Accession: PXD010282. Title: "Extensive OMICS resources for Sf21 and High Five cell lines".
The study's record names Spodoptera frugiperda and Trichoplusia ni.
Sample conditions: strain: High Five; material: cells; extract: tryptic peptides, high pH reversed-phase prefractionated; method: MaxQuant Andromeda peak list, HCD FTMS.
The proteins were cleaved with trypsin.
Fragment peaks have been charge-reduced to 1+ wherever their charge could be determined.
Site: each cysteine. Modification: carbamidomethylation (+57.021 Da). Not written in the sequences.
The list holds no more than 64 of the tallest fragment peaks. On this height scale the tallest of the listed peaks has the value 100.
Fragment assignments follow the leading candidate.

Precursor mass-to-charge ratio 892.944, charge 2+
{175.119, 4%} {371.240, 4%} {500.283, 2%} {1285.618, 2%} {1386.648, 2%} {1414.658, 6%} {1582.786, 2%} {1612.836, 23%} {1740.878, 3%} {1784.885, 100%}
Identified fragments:
175.12 y1 +R
371.24 y3 +PV
500.28 y4 +E
1612.84 y13
1285.62 b11
1414.66 b12 +E
1386.65 a12
1784.89 parent
Interpretation: GDLLFLTNYPEEPVR and a sodium ion in place of a proton (+21.982 Da), position not fixed by the fragments [40%] / none of these [60%]